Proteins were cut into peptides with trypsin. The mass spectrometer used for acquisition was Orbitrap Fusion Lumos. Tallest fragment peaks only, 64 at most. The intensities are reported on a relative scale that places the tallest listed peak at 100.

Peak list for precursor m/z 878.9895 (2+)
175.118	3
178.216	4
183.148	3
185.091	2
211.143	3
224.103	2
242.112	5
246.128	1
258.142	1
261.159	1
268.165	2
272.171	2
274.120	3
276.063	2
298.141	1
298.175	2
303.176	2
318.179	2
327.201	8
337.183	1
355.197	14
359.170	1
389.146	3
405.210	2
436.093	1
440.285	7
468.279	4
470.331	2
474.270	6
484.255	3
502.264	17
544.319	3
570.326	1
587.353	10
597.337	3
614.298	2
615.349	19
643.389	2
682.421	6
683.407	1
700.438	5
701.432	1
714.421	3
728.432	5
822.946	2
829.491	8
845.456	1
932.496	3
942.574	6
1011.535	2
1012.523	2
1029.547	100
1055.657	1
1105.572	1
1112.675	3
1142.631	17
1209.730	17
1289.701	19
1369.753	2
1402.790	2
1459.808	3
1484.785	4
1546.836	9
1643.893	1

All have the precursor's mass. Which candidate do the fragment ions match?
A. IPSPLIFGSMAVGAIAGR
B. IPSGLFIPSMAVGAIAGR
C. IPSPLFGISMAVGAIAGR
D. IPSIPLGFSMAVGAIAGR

Option B, IPSGLFIPSMAVGAIAGR.

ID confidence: 99%
Fragment assignments:
mz,ion
175.118,y1+
183.148,a2+
185.091,PS internal
211.143,b2+
224.103,PSG-H2O internal
242.112,PSG internal
258.142,SGL internal
261.159,LF internal
298.175,b3+
303.176,y3+
318.179,GLF internal
327.201,a4+
337.183,b4-H2O+
355.197,b4+
405.210,SGLF internal
440.285,a5+
468.279,b5+
502.264,PSGLF internal
544.319,y6+
587.353,a6+
597.337,b6-H2O+
615.349,b6+
643.389,y7+
700.438,a7+
714.421,y8+
728.432,b7+
845.456,y9+
932.496,y10+
1011.535,y11-H2O+
1012.523,y11-NH3+
1029.547,y11+
1142.631,y12+
1289.701,y13+
1402.790,y14+
1459.808,y15+
1546.836,y16+
1643.893,y17+